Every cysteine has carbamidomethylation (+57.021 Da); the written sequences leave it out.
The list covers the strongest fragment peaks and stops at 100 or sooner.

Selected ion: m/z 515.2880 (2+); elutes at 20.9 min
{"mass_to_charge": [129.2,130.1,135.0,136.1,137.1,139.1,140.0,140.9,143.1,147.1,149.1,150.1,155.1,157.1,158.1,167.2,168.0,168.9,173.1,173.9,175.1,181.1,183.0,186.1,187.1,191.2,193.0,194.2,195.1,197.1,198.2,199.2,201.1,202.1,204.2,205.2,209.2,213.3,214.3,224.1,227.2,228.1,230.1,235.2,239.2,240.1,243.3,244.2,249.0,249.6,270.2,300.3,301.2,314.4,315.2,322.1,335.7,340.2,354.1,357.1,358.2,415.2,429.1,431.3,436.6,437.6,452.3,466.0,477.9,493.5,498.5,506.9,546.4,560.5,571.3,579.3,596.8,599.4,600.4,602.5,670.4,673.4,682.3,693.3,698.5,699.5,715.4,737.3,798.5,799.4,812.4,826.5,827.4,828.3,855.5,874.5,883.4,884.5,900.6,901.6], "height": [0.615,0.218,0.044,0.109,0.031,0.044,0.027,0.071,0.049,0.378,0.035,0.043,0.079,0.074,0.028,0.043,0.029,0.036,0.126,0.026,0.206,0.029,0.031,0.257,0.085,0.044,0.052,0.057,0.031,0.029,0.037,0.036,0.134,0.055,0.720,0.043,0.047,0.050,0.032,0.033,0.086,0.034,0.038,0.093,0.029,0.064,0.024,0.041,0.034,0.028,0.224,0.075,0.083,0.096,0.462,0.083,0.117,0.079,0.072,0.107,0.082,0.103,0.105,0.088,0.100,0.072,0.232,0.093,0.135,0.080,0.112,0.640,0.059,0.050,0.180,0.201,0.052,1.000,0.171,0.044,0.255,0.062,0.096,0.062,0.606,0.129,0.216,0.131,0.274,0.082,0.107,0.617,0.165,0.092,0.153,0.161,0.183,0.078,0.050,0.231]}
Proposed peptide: AERLEVQGK [99%]
Modifications: none
Molecular formula: C43H76N14O15
Monoisotopic mass: 1028.5615 Da
Precursor mass error: -0.0 ppm
Matched intensity: 52%
Bond coverage: 6 of 8
Assignments: 129.2 y1-H2O+ | 147.1 y1+ | 173.1 a2+ | 183.0 b2-H2O+ | 186.1 y2-H2O+ | 201.1 b2+ | 204.2 y2+ | 315.2 y3-NH3+ | 340.2 b3-NH3+ | 357.1 b3+ | 431.3 y4+ | 452.3 b4-H2O+ | 599.4 b5+ | 600.4 b5+ isotope | 670.4 a6+ | 673.4 y6+ | 698.5 b6+ | 699.5 b6+ isotope | 798.5 a7+ | 826.5 b7+ | 827.4 b7+ isotope | 855.5 a8+ | 883.4 b8+ | 884.5 b8+ isotope

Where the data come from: Sample source (organism): Mycolicibacterium smegmatis. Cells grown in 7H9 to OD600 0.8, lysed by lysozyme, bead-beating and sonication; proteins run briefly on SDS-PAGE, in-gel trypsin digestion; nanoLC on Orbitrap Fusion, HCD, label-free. Digestion: trypsin. Measured on Orbitrap Fusion. Fragments were measured at unit resolution, so match them within 0.5 m/z.